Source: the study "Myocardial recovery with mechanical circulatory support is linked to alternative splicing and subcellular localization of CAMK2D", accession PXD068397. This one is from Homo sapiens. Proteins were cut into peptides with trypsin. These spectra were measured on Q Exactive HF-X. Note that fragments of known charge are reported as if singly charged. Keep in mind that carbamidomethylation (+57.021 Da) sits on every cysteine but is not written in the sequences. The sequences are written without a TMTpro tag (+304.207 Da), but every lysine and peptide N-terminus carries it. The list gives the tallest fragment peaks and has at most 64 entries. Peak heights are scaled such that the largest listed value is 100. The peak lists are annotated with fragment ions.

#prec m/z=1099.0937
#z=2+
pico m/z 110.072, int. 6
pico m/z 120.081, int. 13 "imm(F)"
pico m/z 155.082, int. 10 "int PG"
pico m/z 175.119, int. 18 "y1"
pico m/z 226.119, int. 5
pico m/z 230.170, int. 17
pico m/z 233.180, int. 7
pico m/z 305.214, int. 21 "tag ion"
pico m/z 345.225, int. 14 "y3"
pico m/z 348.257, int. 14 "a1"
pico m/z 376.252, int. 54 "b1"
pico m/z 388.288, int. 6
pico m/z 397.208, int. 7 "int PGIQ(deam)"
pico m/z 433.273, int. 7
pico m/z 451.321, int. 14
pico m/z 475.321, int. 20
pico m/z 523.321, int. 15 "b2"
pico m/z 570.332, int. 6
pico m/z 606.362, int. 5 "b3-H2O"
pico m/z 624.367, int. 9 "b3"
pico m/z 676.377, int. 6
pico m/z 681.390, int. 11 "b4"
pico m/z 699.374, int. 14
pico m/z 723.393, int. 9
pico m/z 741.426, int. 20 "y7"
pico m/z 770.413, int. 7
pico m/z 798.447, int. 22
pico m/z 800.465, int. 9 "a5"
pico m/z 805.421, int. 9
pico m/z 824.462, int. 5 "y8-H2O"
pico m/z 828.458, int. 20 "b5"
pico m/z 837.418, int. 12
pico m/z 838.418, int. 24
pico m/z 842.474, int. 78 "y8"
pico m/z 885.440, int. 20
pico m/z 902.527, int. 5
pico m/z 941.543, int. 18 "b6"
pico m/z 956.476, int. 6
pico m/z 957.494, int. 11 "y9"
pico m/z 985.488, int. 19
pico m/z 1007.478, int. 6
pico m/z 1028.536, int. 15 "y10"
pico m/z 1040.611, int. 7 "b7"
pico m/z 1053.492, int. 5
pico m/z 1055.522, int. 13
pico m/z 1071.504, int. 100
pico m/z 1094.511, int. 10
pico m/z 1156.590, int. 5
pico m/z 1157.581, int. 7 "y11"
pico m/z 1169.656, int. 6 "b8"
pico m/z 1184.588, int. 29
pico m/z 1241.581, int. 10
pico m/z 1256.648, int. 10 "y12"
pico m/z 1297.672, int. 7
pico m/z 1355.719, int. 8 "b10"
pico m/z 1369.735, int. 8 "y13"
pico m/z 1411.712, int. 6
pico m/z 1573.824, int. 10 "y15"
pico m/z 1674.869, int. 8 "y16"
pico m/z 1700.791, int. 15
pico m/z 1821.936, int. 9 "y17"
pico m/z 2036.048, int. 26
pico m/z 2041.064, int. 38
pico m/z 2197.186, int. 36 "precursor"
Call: AFTGFIVEADTPGIQ(deam)IGR 95%
Elemental formula: C94[13C]7H158N22[15N]2O30
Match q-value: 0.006
Source protein: Medium-chain specific acyl-CoA dehydrogenase, mitochondrial (ACADM, P11310)
Position in protein: 218-235
Precursor neutral mass: 2196.173 Da
Order not fixed by the main ion series: P12-Q15, I16-G17